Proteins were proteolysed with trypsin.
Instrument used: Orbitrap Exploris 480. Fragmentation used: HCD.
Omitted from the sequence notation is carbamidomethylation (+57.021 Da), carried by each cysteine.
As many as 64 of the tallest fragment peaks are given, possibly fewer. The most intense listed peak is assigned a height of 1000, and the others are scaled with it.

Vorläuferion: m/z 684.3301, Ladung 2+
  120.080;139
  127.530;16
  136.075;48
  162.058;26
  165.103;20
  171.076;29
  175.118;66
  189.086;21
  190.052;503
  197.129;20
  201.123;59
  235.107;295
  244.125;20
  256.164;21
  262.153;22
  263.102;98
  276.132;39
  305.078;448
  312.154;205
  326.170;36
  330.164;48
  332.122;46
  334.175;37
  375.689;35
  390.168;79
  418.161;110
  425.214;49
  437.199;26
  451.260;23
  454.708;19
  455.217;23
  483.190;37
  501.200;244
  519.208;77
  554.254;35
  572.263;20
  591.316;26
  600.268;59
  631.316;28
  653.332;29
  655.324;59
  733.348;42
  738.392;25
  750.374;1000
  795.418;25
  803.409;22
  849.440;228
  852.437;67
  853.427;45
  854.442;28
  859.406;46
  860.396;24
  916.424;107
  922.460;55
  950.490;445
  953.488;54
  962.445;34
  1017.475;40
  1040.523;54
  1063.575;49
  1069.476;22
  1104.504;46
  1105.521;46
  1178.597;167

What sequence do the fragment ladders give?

Converting the precursor at m/z 684.3301 (2+) to neutral mass gives 1366.646 Da.

y ions, from the C-terminus, starting at water plus a proton (19.018):
y1 175.118: +156.100 = R
y2 262.153: +87.035 = S
y3 425.214: +163.061 = Y
y4 554.254: +129.040 = E
y6 750.374: +196.120 = a gap that may be P + V (this step gives no order)
y7 849.440: +99.066 = V
y8 950.490: +101.050 = T
y9 1063.575: +113.085 = L/I
y10 1178.597: +115.022 = D
Spacing between the final y ion and MH+: 189.06 = M(+15.99) with the terminal +42.01

b-ion ladder, read starting at the N-terminus, from a single proton (1.007):
b1 190.052: +189.045 = M(+15.99) with the terminal +42.01
b2 305.078: +115.026 = D
b3 418.161: +113.083 = L/I
b4 519.208: +101.047 = T

Sequence with mass gaps: [Acetyl]-M[Oxidation]DLTV[196.120 Da]EYSR. Read L as L or I.

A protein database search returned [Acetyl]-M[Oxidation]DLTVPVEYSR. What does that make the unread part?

196.120 Da is PV, whose residues add up to 196.121.
Calculated mass 1366.644 Da; observed 1366.646 Da.

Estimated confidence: secure
Labelled peaks:
- y1, 175.118
- y2, 262.153
- y3, 425.214
- y4, 554.254
- y6, 750.374
- y6++, 375.689
- y7, 849.440
- y8, 950.490
- y9, 1063.575
- y10, 1178.597
- b1, 190.052
- b2, 305.078
- b3, 418.161
- b4, 519.208
- y6-NH3, 733.348
- b4-H2O, 501.200
- b5-H2O, 600.268
- a1, 162.058
- a3, 390.168
- VP internal, 197.129
- TV internal, 201.123
- DLT-H2O internal, 312.154
- PVE internal, 326.170
- DLT internal, 330.164
- immonium Y, 136.075